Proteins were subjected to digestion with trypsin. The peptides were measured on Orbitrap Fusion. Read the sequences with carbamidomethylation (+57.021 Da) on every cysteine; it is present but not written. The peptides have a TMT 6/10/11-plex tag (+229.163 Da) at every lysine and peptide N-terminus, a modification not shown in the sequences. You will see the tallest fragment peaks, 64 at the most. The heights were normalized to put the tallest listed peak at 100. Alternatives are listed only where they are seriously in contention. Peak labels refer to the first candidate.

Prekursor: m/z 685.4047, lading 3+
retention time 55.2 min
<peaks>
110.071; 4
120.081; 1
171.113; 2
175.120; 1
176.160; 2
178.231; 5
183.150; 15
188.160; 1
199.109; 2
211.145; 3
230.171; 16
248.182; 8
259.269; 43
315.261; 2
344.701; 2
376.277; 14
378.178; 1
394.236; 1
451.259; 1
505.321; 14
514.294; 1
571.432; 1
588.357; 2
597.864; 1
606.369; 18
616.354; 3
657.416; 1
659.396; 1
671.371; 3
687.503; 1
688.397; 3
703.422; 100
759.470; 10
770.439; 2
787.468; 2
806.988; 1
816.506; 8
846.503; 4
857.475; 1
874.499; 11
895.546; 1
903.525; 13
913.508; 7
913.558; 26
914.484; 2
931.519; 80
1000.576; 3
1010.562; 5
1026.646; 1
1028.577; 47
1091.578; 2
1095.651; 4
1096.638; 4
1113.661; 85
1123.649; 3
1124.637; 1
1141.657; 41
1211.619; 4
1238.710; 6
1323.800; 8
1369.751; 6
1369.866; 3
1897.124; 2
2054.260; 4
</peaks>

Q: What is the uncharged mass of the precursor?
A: 2053.192 Da = 3 × (m/z − 1.00728).

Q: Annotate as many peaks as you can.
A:
int. PT-CO: 171.113
int. PI-CO: 183.150
int. PT: 199.109
int. PI: 211.145
whole tag: 230.171
b5^2: 344.701
y1: 376.277
b6^2: 394.236
y2: 505.321
y3-H2O: 588.357
y3: 606.369
b5-NH3: 671.371
b5: 688.397
y4: 703.422
a6: 759.470
b6-NH3: 770.439
b6: 787.468
y5: 816.506
a7: 846.503
b7-NH3: 857.475
b7: 874.499
y6-H2O: 895.546
a8: 903.525
b8-H2O: 913.508
y6: 913.558
b8: 931.519
a9: 1000.576
b9-H2O: 1010.562
y7: 1026.646
b9: 1028.577
a10: 1113.661
b10-H2O: 1123.649
b10-NH3: 1124.637
b10: 1141.657
b11: 1238.710

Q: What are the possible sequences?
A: RSGASVSGPIPLPTEK
Posterior probability: 0.99
Runners-up: -

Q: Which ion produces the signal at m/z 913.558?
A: The identity of the m/z 913.558 peak is y6: the last 6 residues (PLPTEK), charge 1+.

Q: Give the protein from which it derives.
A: Small ribosomal subunit protein uS10 (rpsJ, P21471), residues 31 to 46.